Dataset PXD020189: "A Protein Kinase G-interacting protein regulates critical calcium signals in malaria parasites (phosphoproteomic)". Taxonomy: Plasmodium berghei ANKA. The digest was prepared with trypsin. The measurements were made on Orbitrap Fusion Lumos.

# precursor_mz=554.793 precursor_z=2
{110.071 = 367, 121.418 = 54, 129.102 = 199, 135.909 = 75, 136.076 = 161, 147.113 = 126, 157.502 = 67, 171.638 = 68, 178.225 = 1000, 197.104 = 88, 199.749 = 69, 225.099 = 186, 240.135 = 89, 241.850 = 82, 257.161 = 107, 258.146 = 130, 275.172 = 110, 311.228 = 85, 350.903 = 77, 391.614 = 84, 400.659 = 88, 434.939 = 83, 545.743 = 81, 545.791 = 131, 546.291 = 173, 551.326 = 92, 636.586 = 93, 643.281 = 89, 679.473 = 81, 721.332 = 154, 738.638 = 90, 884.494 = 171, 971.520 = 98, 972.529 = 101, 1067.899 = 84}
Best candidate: HSFSVYIQK - 99%
Mods: none
Formula: C52H77N13O14
Monoisotopic mass: 1107.5713 Da
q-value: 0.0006
Taxon: Plasmodium berghei
Observed mass: 1107.571 Da
Residues the ladder does not order: F3-V5
Assigned peaks:
147.113: y1
275.172: y2
551.326: y4
884.494: y7
971.520: y8
225.099: b2
721.332: b6
129.102: y1-H2O
257.161: y2-H2O
258.146: y2-NH3
197.104: a2
545.791: p-H2O^2
110.071: H immonium
136.076: Y immonium
546.291: p-H2O^2+i
972.529: y8+i